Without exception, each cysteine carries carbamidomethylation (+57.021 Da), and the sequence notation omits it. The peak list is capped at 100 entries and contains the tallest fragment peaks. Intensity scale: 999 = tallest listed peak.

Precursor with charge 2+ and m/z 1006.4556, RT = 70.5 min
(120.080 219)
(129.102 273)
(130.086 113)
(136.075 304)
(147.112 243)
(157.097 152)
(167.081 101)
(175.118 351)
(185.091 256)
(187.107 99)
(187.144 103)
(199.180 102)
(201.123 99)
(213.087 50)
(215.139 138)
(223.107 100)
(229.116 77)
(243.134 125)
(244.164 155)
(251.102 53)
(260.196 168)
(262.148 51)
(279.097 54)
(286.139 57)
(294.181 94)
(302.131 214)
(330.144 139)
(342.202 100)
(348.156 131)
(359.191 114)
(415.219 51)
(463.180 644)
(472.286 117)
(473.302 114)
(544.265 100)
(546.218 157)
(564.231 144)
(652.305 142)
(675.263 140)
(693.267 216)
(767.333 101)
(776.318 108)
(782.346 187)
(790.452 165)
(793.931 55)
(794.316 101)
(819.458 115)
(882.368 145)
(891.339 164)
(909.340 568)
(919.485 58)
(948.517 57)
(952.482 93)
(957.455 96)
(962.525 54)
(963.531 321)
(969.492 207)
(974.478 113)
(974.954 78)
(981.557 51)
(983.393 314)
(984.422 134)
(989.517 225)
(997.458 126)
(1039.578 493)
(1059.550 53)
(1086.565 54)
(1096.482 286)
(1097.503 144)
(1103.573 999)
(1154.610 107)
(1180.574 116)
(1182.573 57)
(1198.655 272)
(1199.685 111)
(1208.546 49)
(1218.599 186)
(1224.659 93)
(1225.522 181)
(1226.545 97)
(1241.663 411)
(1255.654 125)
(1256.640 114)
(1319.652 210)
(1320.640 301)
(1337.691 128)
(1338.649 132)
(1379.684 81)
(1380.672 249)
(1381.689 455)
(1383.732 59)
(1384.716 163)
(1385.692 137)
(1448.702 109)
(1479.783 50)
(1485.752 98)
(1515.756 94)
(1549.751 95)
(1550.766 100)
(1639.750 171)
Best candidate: PSYDTETDPSEGLM[Oxidation]NVLK
Confidence: almost certain, 99%
Also possible: none close
Elemental formula: C85H134N20O34S | Calculated monoisotopic mass: 2010.9092 Da | Explained intensity: 43% | Bond coverage: 12 of 17 | Protein: Calcyclin-binding protein (CACYBP, Q9HB71) | Organism: Homo sapiens | Observed mass: 2010.897 Da
Fragment matches: 129.102 (y1-H2O), 130.086 (y1-NH3), 136.075 (Y immonium), 147.112 (y1), 157.097 (a2), 167.081 (b2-H2O), 185.091 (b2), 260.196 (y2), 330.144 (b3-H2O), 348.156 (b3), 463.180 (b4), 473.302 (y4), 546.218 (b5-H2O), 564.231 (b5), 675.263 (b6-H2O), 693.267 (b6), 776.318 (b7-H2O), 790.452 (y7), 794.316 (b7), 891.339 (b8-H2O), 909.340 (b8), 919.485 (y8), 997.458 (precursor-H2O 2+), 1039.578 (y10-CH4SO), 1086.565 (y10-NH3), 1103.573 (y10), 1218.599 (y11), 1255.654 (y12-CH4SO), 1319.652 (y12), 1448.702 (y13), 1549.751 (y14), 1550.766 (y14 isotope)

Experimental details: Source organism: Homo sapiens. Sample details: run type: fraction series; strain: HEK293; material: cells; dose: 1 mg peptide; fraction: 01. Digestion: trypsin. The data were collected using HCD fragmentation.